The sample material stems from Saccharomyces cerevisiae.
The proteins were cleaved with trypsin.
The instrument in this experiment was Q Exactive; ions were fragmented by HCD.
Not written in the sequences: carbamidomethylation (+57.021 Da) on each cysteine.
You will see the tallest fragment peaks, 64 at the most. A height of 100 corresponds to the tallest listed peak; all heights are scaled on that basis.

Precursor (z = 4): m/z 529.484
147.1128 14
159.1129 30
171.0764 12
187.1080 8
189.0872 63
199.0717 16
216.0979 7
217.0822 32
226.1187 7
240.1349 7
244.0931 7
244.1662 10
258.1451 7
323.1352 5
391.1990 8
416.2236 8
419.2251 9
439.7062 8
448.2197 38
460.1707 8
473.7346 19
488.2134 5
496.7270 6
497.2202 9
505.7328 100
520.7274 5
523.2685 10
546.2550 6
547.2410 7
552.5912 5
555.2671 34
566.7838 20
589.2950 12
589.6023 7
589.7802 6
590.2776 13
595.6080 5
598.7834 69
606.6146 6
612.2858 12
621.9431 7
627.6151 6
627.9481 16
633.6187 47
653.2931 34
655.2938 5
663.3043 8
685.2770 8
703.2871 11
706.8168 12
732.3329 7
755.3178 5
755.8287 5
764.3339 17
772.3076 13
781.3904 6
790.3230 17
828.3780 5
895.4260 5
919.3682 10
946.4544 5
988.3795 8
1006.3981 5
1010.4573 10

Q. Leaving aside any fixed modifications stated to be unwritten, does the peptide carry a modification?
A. Yes. On the peptide: deamidation on N6 and oxidation on M15.

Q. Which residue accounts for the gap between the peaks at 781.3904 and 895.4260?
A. Observed 114.0356, residue mass 114.0429, matched to asparagine (N).

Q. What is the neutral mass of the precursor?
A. With 1.00728 as the proton mass, (m/z − 1.00728) × 4 = 2113.907 Da.

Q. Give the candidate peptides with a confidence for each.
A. DTNEKN[Deamidated]SESVDNKSM[Oxidation]GSQK (high)

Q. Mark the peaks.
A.
147.1128,y1
159.1129,SV-CO internal
187.1080,SV internal
189.0872,a2
199.0717,b2-H2O
216.0979,TN internal
217.0822,b2
244.0931,NE internal
258.1451,y2-NH3
391.1990,y7^2
419.2251,y4
439.7062,y8-NH3^2
448.2197,y8^2
460.1707,b4
473.7346,y9-CH4SO^2
488.2134,b13^3
496.7270,y9-H2O^2
497.2202,y9-NH3^2
505.7328,y9^2
523.2685,y10-CH4SO^2
552.5912,y15^3
555.2671,y10^2
566.7838,y11-CH4SO^2
589.2950,y6-CH4SO
589.7802,y11-H2O^2
595.6080,y16^3
598.7834,y11^2
633.6187,y17^3
653.2931,y6
663.3043,y12^2
685.2770,b6-H2O
703.2871,b6
706.8168,y13^2
732.3329,y14-CH4SO^2
764.3339,y14^2
772.3076,b7-H2O
781.3904,y7
790.3230,b7
828.3780,y15^2
895.4260,y8
919.3682,b8
946.4544,y9-CH4SO
988.3795,b9-H2O
1006.3981,b9
1010.4573,y9

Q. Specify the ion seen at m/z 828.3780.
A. The identity of the m/z 828.3780 peak is y15^2: the last 15 residues (KNSESVDNKSMGSQK), charge 2+.

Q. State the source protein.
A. 5'-3' exoribonuclease 1 (XRN1, P22147), residues 1294 to 1312.